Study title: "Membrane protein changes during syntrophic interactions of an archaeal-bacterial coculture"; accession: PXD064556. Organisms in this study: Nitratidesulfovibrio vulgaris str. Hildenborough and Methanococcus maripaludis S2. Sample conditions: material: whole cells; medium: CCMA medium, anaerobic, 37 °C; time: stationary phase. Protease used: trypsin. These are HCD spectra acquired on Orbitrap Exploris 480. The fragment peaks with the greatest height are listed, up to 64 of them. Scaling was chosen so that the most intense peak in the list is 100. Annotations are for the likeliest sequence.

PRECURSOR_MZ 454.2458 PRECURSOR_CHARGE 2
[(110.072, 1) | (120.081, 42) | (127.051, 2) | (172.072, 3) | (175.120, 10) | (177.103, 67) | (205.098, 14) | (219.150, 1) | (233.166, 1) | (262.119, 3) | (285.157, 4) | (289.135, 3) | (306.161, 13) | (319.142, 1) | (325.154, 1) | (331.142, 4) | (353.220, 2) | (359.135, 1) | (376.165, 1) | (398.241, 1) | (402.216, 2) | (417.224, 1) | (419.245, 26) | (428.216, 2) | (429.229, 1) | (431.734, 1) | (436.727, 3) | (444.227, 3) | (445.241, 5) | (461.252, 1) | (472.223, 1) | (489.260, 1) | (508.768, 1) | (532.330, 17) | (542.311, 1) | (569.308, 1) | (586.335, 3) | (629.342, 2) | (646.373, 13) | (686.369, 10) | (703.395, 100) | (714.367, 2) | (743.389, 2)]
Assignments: y1+ 175.120 | y2+ 306.161 | y3+ 419.245 | y4+ 532.330 | y5+ 646.373 | y6+ 703.395 | b2+ 205.098 | b3+ 262.119 | b4+ 376.165 | y2-NH3+ 289.135 | y3-NH3+ 402.216 | y5-NH3+ 629.342 | y6-NH3+ 686.369 | y7-NH3++ 417.224 | b4-NH3+ 359.135 | b5-NH3+ 472.223 | a2+ 177.103 | parent-H2O++ 445.241 | internal-GN 172.072 | internal-GNL 285.157 | internal-FGN 319.142 | internal-GNLL 398.241 | imm(F) 120.081
Sequences that fit: {"GFGNLLMR": "99%"}
PTMs: none
Calculated mass: 906.4746 Da
Precursor mass error: +2.7 ppm
Bond coverage: 6 of 7
Protein: GDP-L-fucose synthase (wcaG, Q72FX3)
Stretches of unproven order: G1-F2